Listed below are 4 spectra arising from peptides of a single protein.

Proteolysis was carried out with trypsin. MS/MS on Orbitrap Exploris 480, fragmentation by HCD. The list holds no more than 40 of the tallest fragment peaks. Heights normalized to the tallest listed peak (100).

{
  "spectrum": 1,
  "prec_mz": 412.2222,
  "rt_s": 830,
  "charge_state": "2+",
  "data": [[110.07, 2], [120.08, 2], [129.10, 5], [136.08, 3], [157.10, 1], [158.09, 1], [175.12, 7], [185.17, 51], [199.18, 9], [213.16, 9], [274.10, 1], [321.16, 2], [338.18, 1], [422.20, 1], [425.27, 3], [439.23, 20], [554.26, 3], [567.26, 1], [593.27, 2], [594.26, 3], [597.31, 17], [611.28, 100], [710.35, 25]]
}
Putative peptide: LVGDTYR
Posterior probability: 99%
Ion assignments: 175.12 y1+, 338.18 y2+, 439.23 y3+, 554.26 y4+, 611.28 y5+, 710.35 y6+, 213.16 b2+, 158.09 y1-NH3+, 321.16 y2-NH3+, 422.20 y3-NH3+, 593.27 y5-H2O+, 594.26 y5-NH3+, 185.17 a2+, 129.10 internal VG-CO, 157.10 internal VG, 274.10 internal GDT, 136.08 Y immonium

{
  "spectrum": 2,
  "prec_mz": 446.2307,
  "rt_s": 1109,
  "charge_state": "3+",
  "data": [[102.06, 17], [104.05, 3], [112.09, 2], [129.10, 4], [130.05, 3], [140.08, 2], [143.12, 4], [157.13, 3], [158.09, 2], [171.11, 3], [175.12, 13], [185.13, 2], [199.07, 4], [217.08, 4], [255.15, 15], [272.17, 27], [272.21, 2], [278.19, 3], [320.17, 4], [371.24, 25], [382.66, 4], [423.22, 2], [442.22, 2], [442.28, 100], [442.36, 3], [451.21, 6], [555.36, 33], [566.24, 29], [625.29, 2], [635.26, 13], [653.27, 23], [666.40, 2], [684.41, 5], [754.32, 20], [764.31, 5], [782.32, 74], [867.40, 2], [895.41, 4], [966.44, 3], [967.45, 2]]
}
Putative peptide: RYMDSEIAVPR
Posterior probability: 99%
Ion assignments: 175.12 y1+, 272.17 y2+, 371.24 y3+, 442.28 y4+, 555.36 y5+, 278.19 y5++, 684.41 y6+, 320.17 b2+, 451.21 b3+, 566.24 b4+, 653.27 b5+, 782.32 b6+, 895.41 b7+, 966.44 b8+, 158.09 y1-NH3+, 255.15 y2-NH3+, 666.40 y6-H2O+, 635.26 b5-H2O+, 764.31 b6-H2O+, 382.66 b6-H2O++, 423.22 a3+, 754.32 a6+, 867.40 a7+, 143.12 internal AV-CO, 157.13 internal IA-CO, 171.11 internal AV, 185.13 internal IA, 199.07 internal SE-H2O, 217.08 internal SE, 102.06 E immonium, 104.05 M immonium, 112.09 R-NH3 immonium

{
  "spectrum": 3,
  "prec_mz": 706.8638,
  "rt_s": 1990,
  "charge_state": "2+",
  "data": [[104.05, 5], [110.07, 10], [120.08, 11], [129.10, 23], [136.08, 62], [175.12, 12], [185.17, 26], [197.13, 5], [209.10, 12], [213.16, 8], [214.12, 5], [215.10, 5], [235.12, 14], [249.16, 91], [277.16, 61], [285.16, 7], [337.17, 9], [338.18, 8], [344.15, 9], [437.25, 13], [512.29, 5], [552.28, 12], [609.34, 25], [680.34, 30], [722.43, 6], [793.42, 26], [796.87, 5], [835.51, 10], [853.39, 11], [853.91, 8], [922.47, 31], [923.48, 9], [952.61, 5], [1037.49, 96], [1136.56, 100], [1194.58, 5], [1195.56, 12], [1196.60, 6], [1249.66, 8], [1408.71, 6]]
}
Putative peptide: YLVDEIQDVYR
Posterior probability: 99%
Ion assignments: 175.12 y1+, 338.18 y2+, 437.25 y3+, 552.28 y4+, 680.34 y5+, 793.42 y6+, 922.47 y7+, 1037.49 y8+, 1136.56 y9+, 1249.66 y10+, 277.16 b2+, 249.16 a2+, 185.17 internal LV-CO, 213.16 internal LV, 215.10 internal VD, 136.08 Y immonium

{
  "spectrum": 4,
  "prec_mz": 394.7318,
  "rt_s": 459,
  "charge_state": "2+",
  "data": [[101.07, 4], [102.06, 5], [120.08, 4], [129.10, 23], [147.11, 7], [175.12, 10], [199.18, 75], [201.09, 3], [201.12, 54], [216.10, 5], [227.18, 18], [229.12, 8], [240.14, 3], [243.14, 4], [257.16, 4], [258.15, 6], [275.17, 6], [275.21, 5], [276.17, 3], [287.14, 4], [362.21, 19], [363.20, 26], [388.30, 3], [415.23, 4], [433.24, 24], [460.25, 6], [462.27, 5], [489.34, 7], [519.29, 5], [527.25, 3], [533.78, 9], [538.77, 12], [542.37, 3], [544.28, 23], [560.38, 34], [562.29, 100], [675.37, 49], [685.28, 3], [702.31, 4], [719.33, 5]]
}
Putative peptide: LLEASQK
Posterior probability: 99%
Ion assignments: 147.11 y1+, 275.17 y2+, 362.21 y3+, 433.24 y4+, 562.29 y5+, 675.37 y6+, 227.18 b2+, 129.10 y1-H2O+, 257.16 y2-H2O+, 258.15 y2-NH3+, 415.23 y4-H2O+, 544.28 y5-H2O+, 199.18 a2+, 201.09 internal EA, 216.10 internal SQ, 243.14 internal LE, 287.14 internal ASQ, 101.07 Q immonium, 102.06 E immonium

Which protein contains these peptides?
DNA-directed RNA polymerase subunit beta' (rpoC, A0A4P6HIE3, Solidesulfovibrio carbinolicus).

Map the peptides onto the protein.
LVGDTYR (598-604), LLEASQK (647-653), YLVDEIQDVYR (1221-1231), RYMDSEIAVPR (1354-1364).

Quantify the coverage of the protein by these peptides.
36 out of 1388 residues (3%).